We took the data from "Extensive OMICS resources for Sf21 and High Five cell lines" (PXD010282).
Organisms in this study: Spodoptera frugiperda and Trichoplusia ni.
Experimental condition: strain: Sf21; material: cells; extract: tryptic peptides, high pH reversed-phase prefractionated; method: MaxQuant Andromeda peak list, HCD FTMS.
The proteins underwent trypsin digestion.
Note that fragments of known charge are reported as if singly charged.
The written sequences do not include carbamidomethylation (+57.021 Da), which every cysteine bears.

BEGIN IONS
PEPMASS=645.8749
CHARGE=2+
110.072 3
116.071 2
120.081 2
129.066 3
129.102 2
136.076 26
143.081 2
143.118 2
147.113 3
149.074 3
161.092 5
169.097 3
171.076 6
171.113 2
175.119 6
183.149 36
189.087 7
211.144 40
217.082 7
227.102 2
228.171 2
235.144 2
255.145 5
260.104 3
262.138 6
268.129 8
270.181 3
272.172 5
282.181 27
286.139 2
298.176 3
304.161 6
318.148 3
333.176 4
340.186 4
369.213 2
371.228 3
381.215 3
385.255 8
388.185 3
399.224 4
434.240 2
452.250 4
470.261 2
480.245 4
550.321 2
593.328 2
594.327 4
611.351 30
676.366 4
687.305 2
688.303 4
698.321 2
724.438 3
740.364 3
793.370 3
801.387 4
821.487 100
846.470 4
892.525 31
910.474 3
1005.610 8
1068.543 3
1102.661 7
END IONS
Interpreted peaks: a2 at 161.092; AP internal at 169.097; b2-H2O at 171.076; y1 at 175.119; PL-CO internal at 183.149; b2 at 189.087; PL internal at 211.144; PE internal at 227.102; y2-NH3 at 255.145; b3-H2O at 268.129; y2 at 272.172; PLA internal at 282.181; b3 at 286.139; SPL internal at 298.176; IPE internal at 340.186; SPLA internal at 369.213; a4 at 371.228; b4-H2O at 381.215; y3 at 385.255; b4 at 399.224; b5-H2O at 452.250; b5 at 470.261; PIPEL internal at 550.321; y5-NH3 at 594.327; y5 at 611.351; y6 at 724.438; y7 at 821.487; y8 at 892.525; y9 at 1005.610; y10 at 1102.661
Top candidate: TSPLAPIPELPR, probability 0.99
Calculated mass: 1289.7343 Da | Precursor mass error: +0.7 ppm | Bond coverage: 9 of 11